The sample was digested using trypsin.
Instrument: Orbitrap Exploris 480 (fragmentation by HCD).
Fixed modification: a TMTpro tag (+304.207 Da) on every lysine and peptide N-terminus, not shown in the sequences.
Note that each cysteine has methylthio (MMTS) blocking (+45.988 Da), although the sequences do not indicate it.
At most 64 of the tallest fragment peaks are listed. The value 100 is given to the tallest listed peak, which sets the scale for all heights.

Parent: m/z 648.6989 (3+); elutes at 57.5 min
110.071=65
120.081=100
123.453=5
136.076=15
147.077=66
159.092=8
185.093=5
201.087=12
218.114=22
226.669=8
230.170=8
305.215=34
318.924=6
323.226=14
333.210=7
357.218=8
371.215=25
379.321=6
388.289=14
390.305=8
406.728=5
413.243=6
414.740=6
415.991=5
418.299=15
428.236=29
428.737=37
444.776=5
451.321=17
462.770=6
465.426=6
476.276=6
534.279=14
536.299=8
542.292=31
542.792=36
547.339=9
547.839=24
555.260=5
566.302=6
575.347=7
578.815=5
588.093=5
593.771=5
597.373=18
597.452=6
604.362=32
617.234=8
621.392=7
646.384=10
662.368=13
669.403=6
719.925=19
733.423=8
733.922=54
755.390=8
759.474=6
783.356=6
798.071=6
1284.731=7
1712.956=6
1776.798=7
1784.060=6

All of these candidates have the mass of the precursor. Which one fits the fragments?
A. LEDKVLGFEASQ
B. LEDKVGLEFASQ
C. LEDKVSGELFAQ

The answer is C.

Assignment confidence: near certain
Interpreted peaks: 120.081 is imm. F, 147.077 is y1, 201.087 is y2-NH3, 218.114 is y2, 305.215 is intact tag, 390.305 is a1, 418.299 is b1, 547.339 is b2, 547.839 is b4(2+), 597.373 is b5(2+), 662.368 is b3, 669.403 is b7(2+), 733.922 is b8(2+), 755.390 is y11-NH3(2+)